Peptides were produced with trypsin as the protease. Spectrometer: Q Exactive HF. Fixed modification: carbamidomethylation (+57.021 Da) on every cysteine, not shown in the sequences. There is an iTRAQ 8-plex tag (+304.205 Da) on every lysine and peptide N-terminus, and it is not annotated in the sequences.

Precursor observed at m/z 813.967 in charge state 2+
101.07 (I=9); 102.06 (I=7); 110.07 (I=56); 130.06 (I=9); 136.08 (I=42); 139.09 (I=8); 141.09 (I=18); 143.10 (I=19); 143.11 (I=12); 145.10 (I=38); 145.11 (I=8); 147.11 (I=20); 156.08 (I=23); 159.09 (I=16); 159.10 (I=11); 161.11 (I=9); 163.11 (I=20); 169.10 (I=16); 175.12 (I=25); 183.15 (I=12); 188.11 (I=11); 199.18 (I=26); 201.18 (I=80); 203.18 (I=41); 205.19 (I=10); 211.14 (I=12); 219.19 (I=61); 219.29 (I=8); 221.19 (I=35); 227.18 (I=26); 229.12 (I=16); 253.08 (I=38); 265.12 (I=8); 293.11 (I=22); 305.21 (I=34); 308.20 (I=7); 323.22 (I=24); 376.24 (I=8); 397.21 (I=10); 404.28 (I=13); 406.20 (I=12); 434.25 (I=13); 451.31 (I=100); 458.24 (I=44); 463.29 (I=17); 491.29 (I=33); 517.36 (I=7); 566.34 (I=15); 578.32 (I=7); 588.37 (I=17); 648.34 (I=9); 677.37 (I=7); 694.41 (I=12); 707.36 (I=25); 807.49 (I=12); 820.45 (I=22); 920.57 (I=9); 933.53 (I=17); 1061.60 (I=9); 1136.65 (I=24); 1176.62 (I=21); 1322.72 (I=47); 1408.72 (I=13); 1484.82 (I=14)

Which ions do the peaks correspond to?
451.31 is y(1) +K | 566.34 is y(2) +D | 694.41 is y(3) +Q | 807.49 is y(4) +L | 920.57 is y(5) +L | 1136.65 is y(7) +SE | 491.29 is b(1) +W | 578.32 is b(2) +S | 707.36 is b(3) +E | 820.45 is b(4) +L | 933.53 is b(5) +L | 1061.60 is b(6) +Q | 1176.62 is b(7) +D | 677.37 is y(3)-NH3 | 463.29 is a(1) | 101.07 is Q immonium | 102.06 is E immonium | 159.09 is W immonium

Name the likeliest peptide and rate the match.
WSELLQDK
Match probability: 0.99

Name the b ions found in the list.
b1, b2, b3, b4, b5, b6 and b7.